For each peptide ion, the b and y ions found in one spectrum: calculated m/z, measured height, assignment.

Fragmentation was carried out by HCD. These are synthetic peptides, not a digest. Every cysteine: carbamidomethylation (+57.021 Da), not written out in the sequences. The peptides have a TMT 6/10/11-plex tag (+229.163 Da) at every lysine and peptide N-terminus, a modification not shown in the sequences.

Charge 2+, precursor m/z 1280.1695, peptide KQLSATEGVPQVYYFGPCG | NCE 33
236.0699 22 y2
333.1227 100 y3
390.1442 58 y4
537.2126 31 y5
587.4281 12 b1
686.9136 83 b9++
700.2759 12 y6
715.4867 9 b2
735.4401 6 b10++
799.4693 42 b11++
828.5707 11 b3
849.0035 40 b12++
863.3392 5 y7
915.6028 10 b4
930.5352 24 b13++
986.6399 11 b5
1012.0668 6 b14++
1085.6011 2 b15++
1087.6876 8 b6
1114.1118 1 b16++
1187.5190 9 y10
1216.7301 19 b7
1273.7516 35 b8
1372.8201 86 b9
1597.9314 6 b11
1696.9998 3 b12
1860.0631 2 b13

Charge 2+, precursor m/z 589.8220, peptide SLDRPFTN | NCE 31
133.0608 13 y1
234.1084 18 y2
317.2022 9 b1
351.2108 25 b4++
430.2863 14 b2
473.2714 6 b6++
478.2296 17 y4
523.7952 36 b7++
545.3132 100 b3
634.3307 50 y5
701.4144 14 b4
749.3577 7 y6
798.4671 9 b5
862.4418 12 y7

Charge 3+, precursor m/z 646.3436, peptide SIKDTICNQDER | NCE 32
175.1190 20 y1
304.1616 100 y2
317.2022 4 b1
394.2757 4 b3++
419.1885 1 y3
430.2863 2 b2
451.7892 49 b4++
502.3130 11 b5++
547.2471 1 y4
558.8551 14 b6++
638.8704 8 b7++
661.2900 2 y5
695.8918 7 b8++
754.3723 2 y10++
759.9211 5 b9++
810.9143 2 y11++
817.4346 74 b10++
821.3206 5 y6
881.9559 10 b11++
902.5712 2 b4
934.4047 2 y7
1035.4524 12 y8
1116.7029 1 b6
1150.4794 2 y9

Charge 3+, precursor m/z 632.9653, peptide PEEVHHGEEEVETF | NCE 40
166.0863 97 y1
267.1339 47 y2
411.2214 9 b5++
456.2656 11 b2
479.7508 31 b6++
508.2616 38 b7++
572.7828 50 b8++
585.3082 54 b3
637.3041 77 b9++
684.3766 62 b4
701.8254 100 b10++
751.3597 14 b11++
815.8810 8 b12++
821.4355 90 b5
958.4944 6 b6

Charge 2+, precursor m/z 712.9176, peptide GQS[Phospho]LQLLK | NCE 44
287.1917 49 b1
376.2757 100 y1
415.2502 38 b2
489.3598 41 y2
602.4438 23 y3
730.5024 10 y4
843.5865 7 y5

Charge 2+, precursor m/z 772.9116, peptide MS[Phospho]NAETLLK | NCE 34
361.2107 48 b1
376.2757 100 y1
489.3598 42 y2
528.2090 8 b2
602.4438 22 y3
642.2520 5 b3
703.4915 34 y4
713.2891 9 b4
832.5341 17 y5
842.3317 10 b5
903.5712 15 y6
1017.6142 22 y7
1056.4634 2 b7
1169.5475 5 b8

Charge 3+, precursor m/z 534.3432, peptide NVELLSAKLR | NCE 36
175.1190 75 y1
288.2030 6 y2
323.2341 3 y3++
344.2131 28 b1
358.7527 8 y4++
402.2687 11 y5++
443.2816 35 b2
458.8107 10 y6++
515.3527 60 y7++
572.3242 100 b3
579.8740 21 y8++
629.4082 40 y9++
645.4609 4 y3
657.4133 70 b8++
685.4082 84 b4
713.9553 59 b9++
716.4980 7 y4
798.4922 18 b5
803.5300 28 y5
885.5243 7 b6
916.6141 16 y6
956.5614 3 b7
1029.6982 10 y7
1158.7407 9 y8
1257.8092 4 y9

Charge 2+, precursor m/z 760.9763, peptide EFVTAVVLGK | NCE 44
359.2128 100 b1
376.2757 23 y1
433.2972 50 y2
506.2812 80 b2
546.3813 37 y3
605.3496 44 b3
645.4497 25 y4
706.3973 49 b4
744.5181 11 y5
777.4344 60 b5
815.5552 9 y6
876.5028 37 b6
916.6029 10 y7
975.5712 13 b7
1015.6713 3 y8
1088.6553 2 b8
1162.7397 2 y9

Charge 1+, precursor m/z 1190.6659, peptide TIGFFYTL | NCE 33
233.1496 3 y2
331.2179 69 b1
396.2129 1 y3
444.3019 53 b2
501.3234 69 b3
648.3918 100 b4
795.4603 79 b5
958.5236 38 b6
1059.5713 16 b7

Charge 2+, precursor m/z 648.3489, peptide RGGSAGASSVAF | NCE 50
166.0863 100 y1
237.1234 21 y2
358.2061 61 b6++
386.2713 21 b1
393.7246 49 b7++
437.2406 39 b8++
480.7567 7 b9++
500.3142 3 b3
587.3463 6 b4
658.3834 6 b5
715.4048 44 b6
786.4420 20 b7
873.4740 13 b8
960.5060 7 b9

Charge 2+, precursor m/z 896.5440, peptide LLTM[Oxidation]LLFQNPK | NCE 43
343.2543 65 b1
376.2757 22 y1
456.3383 34 b2
473.3285 100 y2
557.3860 25 b3
587.3714 15 y3
704.4214 7 b4
715.4300 7 y4
817.5055 5 b5
862.4984 8 y5
930.5895 3 b6
975.5825 3 y6
1088.6665 2 y7